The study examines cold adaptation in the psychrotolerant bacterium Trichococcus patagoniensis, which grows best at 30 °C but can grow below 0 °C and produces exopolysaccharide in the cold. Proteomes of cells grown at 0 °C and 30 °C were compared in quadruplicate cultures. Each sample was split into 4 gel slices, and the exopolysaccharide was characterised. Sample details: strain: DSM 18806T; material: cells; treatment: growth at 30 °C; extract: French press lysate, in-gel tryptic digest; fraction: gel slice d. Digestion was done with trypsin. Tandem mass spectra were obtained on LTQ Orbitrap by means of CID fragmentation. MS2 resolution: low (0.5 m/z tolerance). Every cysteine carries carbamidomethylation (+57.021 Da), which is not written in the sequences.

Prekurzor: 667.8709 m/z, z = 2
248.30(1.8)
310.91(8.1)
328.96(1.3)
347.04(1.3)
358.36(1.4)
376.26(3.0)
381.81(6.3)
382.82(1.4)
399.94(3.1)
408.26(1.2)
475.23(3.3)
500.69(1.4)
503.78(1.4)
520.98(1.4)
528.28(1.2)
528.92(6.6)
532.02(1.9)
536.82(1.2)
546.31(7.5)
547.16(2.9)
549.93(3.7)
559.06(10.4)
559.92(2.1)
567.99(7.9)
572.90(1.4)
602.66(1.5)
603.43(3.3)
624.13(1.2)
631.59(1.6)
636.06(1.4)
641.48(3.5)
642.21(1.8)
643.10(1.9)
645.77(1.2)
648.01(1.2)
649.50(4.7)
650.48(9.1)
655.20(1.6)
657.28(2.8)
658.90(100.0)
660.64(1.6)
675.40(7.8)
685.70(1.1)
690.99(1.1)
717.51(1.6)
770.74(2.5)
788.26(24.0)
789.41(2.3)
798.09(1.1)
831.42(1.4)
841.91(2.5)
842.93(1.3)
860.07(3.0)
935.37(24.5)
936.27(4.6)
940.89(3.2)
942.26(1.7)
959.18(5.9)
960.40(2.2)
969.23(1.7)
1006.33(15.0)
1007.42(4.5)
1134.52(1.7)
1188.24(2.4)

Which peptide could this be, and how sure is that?
  EAQAFIEAVKTK, 99%

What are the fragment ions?
310.91 b3-H2O | 376.26 y3 | 381.81 b4-H2O | 382.82 b4-H2O M+1 | 399.94 b4 | 475.23 y4 | 546.31 y5 | 559.06 y10-H2O++ or y10-NH3++ | 603.43 y11++ | 657.28 y6-H2O | 658.90 prec-H2O++ | 675.40 y6 | 788.26 y7 | 789.41 y7 M+1 | 860.07 b8 | 935.37 y8 | 936.27 y8 M+1 | 959.18 b9 | 1006.33 y9 | 1007.42 y9 M+1